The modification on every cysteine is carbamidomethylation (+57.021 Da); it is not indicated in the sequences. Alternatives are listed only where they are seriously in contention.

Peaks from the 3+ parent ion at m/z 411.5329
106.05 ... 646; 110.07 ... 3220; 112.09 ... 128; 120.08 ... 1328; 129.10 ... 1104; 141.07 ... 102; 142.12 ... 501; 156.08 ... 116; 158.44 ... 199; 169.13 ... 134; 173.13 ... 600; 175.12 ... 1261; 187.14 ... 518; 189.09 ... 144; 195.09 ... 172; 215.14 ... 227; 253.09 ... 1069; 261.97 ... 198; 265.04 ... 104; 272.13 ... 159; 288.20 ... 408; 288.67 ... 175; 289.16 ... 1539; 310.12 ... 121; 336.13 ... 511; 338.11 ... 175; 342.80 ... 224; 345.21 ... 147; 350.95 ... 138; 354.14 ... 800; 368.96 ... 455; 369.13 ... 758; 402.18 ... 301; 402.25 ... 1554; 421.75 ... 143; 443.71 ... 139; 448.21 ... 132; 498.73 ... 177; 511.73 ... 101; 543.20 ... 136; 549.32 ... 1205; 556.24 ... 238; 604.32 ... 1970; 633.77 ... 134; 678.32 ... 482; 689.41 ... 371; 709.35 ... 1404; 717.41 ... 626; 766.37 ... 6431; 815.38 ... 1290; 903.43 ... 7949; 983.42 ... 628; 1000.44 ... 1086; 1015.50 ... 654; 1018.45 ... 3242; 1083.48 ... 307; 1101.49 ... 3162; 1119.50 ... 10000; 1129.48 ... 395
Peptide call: LTDHGCFLNR
Estimated probability: 0.99
Also possible: none
PTMs: only the fixed ones; Chemical formula: C52H81N17O16S; Theoretical neutral mass: 1231.5768 Da; Intensity explained: 77%; Bond coverage: 9 of 9; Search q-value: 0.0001; Observed mass: 1231.577 Da
Labelled peaks:
m/z 110.07: immonium H
m/z 112.09: immonium R-NH3
m/z 120.08: immonium F
m/z 175.12: y1
m/z 187.14: a2
m/z 195.09: int(HG)
m/z 215.14: b2
m/z 253.09: int(DH)
m/z 272.13: y2-NH3
m/z 289.16: y2
m/z 310.12: int(DHG)
m/z 336.13: int(TDH-H2O)
m/z 354.14: int(TDH)
m/z 402.25: y3
m/z 443.71: y7-NH3 2+
m/z 549.32: y4
m/z 709.35: y5
m/z 766.37: y6
m/z 903.43: y7
m/z 1000.44: y8-H2O
m/z 1018.45: y8
m/z 1101.49: y9-H2O
m/z 1119.50: y9

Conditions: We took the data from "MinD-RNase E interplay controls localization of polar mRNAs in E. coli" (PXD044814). Sample from Escherichia coli. The sample: strain: chi1488 (minicell-producing); material: minicells (cell poles); extract: anti-GFP pull-down of MS2-GFP-bound RNA, on-bead tryptic digest. Protein digestion was performed with trypsin. MS used: Q Exactive Plus. Note that fragments of known charge are reported as if singly charged.